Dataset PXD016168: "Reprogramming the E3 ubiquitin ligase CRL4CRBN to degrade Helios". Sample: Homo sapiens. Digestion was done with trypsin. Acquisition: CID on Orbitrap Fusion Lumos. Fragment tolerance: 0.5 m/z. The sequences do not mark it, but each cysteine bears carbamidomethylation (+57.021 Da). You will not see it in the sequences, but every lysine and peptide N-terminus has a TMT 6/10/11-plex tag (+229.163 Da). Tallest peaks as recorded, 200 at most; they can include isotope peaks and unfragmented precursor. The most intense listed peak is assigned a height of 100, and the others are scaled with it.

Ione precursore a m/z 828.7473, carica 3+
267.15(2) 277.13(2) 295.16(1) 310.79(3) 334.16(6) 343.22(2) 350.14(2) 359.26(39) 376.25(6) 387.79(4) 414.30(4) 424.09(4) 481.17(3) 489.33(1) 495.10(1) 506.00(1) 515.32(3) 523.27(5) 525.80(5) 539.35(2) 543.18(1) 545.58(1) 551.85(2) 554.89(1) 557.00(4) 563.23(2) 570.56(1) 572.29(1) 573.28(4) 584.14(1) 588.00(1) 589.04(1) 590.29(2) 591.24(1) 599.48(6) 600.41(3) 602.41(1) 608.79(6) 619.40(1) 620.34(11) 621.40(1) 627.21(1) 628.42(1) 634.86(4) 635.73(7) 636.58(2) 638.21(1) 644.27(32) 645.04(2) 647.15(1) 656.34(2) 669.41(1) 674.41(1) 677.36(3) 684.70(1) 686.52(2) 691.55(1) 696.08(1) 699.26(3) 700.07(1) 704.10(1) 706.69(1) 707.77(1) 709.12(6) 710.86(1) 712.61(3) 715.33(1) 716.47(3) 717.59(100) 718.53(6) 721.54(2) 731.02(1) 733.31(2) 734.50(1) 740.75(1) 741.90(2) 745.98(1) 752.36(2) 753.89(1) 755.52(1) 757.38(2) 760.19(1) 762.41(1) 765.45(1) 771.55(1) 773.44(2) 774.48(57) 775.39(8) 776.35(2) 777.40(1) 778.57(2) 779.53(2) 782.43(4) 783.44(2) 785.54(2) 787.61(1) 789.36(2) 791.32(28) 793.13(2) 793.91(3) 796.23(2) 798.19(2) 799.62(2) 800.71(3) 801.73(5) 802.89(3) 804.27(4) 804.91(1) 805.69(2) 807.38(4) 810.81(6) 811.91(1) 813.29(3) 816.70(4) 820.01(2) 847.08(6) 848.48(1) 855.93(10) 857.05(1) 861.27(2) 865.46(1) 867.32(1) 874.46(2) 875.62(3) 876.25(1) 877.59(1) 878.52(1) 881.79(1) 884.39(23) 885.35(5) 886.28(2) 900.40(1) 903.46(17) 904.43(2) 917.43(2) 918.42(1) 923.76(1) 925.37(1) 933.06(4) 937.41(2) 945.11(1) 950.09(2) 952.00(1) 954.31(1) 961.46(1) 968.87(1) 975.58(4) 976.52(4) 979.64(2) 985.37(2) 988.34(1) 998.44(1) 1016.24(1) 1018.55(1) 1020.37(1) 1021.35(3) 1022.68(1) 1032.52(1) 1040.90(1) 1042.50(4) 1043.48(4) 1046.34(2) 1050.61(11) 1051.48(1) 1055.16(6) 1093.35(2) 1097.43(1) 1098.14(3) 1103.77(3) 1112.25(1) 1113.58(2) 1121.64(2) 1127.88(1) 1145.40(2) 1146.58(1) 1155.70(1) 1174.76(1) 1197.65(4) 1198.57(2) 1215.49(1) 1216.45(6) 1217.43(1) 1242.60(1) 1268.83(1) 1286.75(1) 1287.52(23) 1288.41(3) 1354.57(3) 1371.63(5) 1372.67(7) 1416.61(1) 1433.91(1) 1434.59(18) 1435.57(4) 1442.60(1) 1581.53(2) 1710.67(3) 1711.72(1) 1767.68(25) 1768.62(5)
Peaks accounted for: y1+ +K 376.25; y2+ +F 523.27; y3+ +P 620.34; y4++ +P 359.26; y5+ +G 774.48; y5++ 387.79; y6+ +E 903.46; y7+ +F 1050.61; y7++ 525.80; y8+ +F 1197.65; y9++ +A 634.86; y12++ +NCA 807.38; b1+ +L 343.22; b2+ +A 414.30; b3+ +T 515.32; b9++ 573.28; b10+ +A 1216.45; b10++ 608.79; b11+ +A 1287.52; b11++ 644.27; b12+ +F 1434.59; b13++ +F 791.32; b14+ +E 1710.67; b15+ +G 1767.68; b15++ 884.39; b16++ +P 933.06; b12++ or y4+ 717.59; b14++ or y13-H2O++ 855.93; y3+ 13C 621.40; y5+ 13C 775.39; y6+ 13C 904.43; y7+ 13C 1051.48; b10+ 13C 1217.43; b11+ 13C 1288.41; b12+ 13C 1435.57; b14+ 13C 1711.72; b15+ 13C 1768.62
Candidate: LATGSD[-18.0106]DNCAAFFEGPPFK (low, 40%); else LATGS[-18.0106]DDNCAAFFEGPPFK (very low, 35%); else LAT[-18.0106]GSDDNCAAFFEGPPFK (very low, 10%)
Protein match: WD repeat-containing protein 1 (WDR1, O75083)